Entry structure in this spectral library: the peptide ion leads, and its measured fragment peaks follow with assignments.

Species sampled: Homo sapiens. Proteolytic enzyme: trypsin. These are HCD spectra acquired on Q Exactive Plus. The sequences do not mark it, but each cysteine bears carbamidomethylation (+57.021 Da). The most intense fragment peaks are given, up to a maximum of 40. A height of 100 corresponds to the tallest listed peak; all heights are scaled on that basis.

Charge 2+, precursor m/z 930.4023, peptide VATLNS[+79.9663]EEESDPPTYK
126.055 : 2
129.102 : 12 (y1-H2O+)
130.086 : 2 (y1-NH3+)
136.075 : 1 (immonium Y)
138.055 : 6
143.118 : 4 (a2+)
147.113 : 5 (y1+)
168.065 : 2
171.112 : 7 (b2+)
175.119 : 2
186.076 : 2
187.144 : 6 (int. TL-CO)
204.086 : 6
215.139 : 6 (int. TL)
227.101 : 2
228.135 : 1 (int. LN)
254.149 : 7 (b3-H2O+)
272.160 : 14 (b3+)
310.176 : 4 (y2+)
328.116 : 1
339.237 : 2
367.235 : 2 (b4-H2O+)
385.248 : 2 (b4+)
411.224 : 4 (y3+)
428.250 : 2
431.232 : 1
442.159 : 1
477.236 : 10
508.278 : 9 (y4+)
587.318 : 7 (y5-H2O+)
605.329 : 100 (y5+)
689.304 : 2
773.254 : 2
807.381 : 1 (y7+)
913.055 : 1
936.423 : 4 (y8+)
1065.460 : 2
1157.466 : 1
1263.531 : 2 (y11-H3PO4+)
1377.557 : 6
P(correct): 0.99